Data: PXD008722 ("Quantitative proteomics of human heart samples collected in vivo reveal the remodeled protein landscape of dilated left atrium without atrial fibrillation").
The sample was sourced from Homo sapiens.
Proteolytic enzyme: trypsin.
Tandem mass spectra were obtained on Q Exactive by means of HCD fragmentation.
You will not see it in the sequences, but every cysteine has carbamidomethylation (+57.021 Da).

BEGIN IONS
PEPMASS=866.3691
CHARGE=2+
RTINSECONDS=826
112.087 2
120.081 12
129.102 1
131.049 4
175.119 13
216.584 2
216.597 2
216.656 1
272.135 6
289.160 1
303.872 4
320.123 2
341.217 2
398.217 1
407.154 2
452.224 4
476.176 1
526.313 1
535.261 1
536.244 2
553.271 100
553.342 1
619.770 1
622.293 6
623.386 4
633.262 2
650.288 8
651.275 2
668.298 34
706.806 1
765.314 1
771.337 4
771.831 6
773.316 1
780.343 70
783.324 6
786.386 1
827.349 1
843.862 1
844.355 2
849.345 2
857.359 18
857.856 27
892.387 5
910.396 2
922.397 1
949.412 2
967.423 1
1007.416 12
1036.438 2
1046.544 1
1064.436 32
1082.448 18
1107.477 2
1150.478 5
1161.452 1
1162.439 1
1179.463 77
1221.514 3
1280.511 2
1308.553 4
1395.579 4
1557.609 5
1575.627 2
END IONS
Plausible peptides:
  GDFSSANNRDN[+0.9840]TYNR [99%]
Molecular formula: C69H102N24O29
Error: -0.5 ppm
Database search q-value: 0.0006
Species: Homo sapiens
Observed mass: 1730.724 Da
Residues whose order the peaks leave open: G1-D2, S5-R9
Assignments:
| m/z | ion |
|---|---|
| 553.271 | y4 |
| 1179.463 | b11 |
| 780.343 | y13^2 |
| 668.298 | y5 |
| 1064.436 | b10 |
| 857.856 | p-NH3^2 |
| 857.359 | p-H2O^2 |
| 175.119 | y1 |
| 120.081 | imm F |
| 650.288 | y5-H2O |
| 272.135 | y2-NH3 |
| 771.831 | y13-NH3^2 |
| 783.324 | y6 |
| 1557.609 | b14 |
| 1150.478 | y9-NH3 |
| 771.337 | y13-H2O^2 |
| 452.224 | y3 |
| 1395.579 | y12-NH3 |
| 1308.553 | y11-NH3 |
| 1221.514 | y10-NH3 |
| 536.244 | y4-NH3 |
| 320.123 | b3 |
| 1280.511 | b12 |
| 1036.438 | y8-NH3 |
| 949.412 | b9 |
| 407.154 | b4 |
| 651.275 | y5-NH3 |
| 112.087 | imm R-NH3 |
| 1161.452 | b11-H2O |
| 476.176 | b5-H2O |
| 535.261 | y4-H2O |
| 922.397 | y7-NH3 |
| 706.806 | y12^2 |
| 1162.439 | b11-NH3 |
| 765.314 | y6-H2O |
| 289.160 | y2 |